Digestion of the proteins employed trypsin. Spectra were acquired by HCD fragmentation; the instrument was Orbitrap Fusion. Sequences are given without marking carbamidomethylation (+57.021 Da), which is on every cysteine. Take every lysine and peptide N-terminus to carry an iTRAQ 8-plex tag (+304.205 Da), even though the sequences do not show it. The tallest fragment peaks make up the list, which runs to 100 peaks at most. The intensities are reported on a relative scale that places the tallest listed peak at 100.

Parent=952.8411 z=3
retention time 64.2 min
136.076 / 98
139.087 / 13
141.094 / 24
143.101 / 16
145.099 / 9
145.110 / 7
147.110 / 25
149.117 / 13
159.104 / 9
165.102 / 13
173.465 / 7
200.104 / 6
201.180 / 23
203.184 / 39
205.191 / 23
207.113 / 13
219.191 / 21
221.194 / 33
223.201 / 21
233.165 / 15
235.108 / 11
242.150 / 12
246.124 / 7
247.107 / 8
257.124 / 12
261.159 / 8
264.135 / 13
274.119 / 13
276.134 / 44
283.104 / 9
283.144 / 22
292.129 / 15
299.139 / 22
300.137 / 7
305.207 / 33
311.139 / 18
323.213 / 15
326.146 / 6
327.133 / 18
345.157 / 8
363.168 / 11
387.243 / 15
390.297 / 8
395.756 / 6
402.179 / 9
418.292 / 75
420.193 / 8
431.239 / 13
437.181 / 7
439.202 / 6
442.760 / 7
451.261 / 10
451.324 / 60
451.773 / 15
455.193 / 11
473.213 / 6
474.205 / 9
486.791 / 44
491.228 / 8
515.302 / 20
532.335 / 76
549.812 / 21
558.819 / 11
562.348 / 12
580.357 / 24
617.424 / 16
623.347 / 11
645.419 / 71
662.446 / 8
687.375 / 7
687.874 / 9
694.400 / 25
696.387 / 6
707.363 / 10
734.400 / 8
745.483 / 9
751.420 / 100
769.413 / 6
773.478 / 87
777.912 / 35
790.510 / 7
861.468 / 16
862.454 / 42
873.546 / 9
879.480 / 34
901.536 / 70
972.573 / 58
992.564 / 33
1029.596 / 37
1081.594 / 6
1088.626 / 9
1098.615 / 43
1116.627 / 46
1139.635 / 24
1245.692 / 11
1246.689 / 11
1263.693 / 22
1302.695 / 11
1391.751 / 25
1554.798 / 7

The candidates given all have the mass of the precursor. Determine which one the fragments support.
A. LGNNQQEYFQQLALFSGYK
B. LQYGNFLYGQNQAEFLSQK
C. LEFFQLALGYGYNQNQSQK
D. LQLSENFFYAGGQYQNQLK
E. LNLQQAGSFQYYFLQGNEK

E

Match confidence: almost certain
Annotated peaks:
m/z 580.357: y2
m/z 694.400: y3
m/z 751.420: y4
m/z 879.480: y5
m/z 992.564: y6
m/z 1139.635: y7
m/z 1302.695: y8
m/z 418.292: b1
m/z 532.335: b2
m/z 645.419: b3
m/z 773.478: b4
m/z 901.536: b5
m/z 972.573: b6
m/z 1029.596: b7
m/z 1116.627: b8
m/z 1263.693: b9
m/z 1391.751: b10
m/z 562.348: y2-H2O
m/z 734.400: y4-NH3
m/z 861.468: y5-H2O
m/z 862.454: y5-NH3
m/z 431.239: y5-H2O²⁺
m/z 1098.615: b8-H2O
m/z 1245.692: b9-H2O
m/z 390.297: a1
m/z 617.424: a3
m/z 745.483: a4
m/z 873.546: a5
m/z 1088.626: a8
m/z 200.104: int. QA
m/z 207.113: int. SF-CO
m/z 233.165: int. FL-CO
m/z 235.108: int. SF
m/z 242.150: int. LQ
m/z 257.124: int. QQ
m/z 261.159: int. FL
m/z 264.135: int. QY-CO
m/z 276.134: int. FQ
m/z 283.144: int. YF-CO
m/z 292.129: int. QY
m/z 299.139: int. YY-CO
m/z 311.139: int. YF
m/z 327.133: int. YY
m/z 345.157: int. SFQ-H2O
m/z 363.168: int. SFQ
m/z 455.193: int. QYY
m/z 136.076: imm Y
m/z 1246.689: b9-H2O iso1